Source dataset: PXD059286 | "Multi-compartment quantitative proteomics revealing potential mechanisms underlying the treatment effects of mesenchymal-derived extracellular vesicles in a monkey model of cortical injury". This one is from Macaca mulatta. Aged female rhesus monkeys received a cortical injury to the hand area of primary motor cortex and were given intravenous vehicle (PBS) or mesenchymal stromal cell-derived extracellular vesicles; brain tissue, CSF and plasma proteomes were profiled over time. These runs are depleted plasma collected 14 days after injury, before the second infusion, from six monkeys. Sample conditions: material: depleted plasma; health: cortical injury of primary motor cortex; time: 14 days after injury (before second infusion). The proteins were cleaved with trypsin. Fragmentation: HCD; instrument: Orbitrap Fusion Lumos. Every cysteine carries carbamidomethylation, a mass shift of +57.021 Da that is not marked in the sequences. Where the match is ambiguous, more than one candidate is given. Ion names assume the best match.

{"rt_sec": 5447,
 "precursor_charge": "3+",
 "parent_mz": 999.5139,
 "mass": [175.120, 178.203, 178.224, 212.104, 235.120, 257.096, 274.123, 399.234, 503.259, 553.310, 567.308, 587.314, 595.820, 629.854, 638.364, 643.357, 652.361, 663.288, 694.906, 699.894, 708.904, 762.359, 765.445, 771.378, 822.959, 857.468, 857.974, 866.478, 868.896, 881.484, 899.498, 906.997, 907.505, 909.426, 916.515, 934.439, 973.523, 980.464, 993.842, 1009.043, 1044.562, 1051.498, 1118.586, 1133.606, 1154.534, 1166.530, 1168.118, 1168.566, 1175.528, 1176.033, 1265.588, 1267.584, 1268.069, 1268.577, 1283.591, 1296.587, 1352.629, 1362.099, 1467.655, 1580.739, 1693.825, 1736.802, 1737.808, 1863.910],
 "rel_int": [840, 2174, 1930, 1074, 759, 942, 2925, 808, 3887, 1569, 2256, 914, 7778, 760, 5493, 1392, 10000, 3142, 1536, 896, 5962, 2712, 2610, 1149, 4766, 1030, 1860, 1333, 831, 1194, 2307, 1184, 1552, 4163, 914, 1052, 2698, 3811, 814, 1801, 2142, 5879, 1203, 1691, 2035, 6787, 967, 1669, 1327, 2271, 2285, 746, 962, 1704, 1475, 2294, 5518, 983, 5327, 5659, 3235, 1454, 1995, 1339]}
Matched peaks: 652.361 is b12++; 595.820 is b11++; 1166.530 is y11; 708.904 is b13++; 1051.498 is y10; 1580.739 is y15; 1352.629 is y13; 638.364 is b5-H2O; 1467.655 is y14; 822.959 is b15++; 909.426 is y8; 503.259 is y5; 980.464 is y9; 1693.825 is y16; 663.288 is y6; 762.359 is y7; 973.523 is b18++; 765.445 is b14++; 899.498 is b8; 1265.588 is y12; 567.308 is b10++; 1044.562 is b20++; 857.974 is b16-H2O++ iso1; 1009.043 is b19++; 1133.606 is b10; 907.505 is b17-H2O++ iso1; 643.357 is b12-H2O++; 866.478 is b16++; 881.484 is b8-H2O; 906.997 is b17-H2O++; 857.468 is b16-H2O++; 699.894 is b13-H2O++; 175.120 is y1; 993.842 is p-NH3+++; 399.234 is b3; 235.120 is PH internal
Likeliest peptide: RLEKEVGSPHGIILDSVDAAFVCPGSSR (0.99)
Monoisotopic mass: 2995.5186 Da
Precursor error: +0.4 ppm
Intensity explained: 74%
Backbone bonds with an ion: 17 of 27
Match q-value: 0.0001
Measured neutral mass: 2995.520 Da
Likely co-fragmented peptide: LCMGPSPNLCEPNNKEGYYGYTGAFR [z=3] - 274.123 is b2; 771.378 is y7; 934.439 is y8; 1154.534 is y10; 1736.802 is y15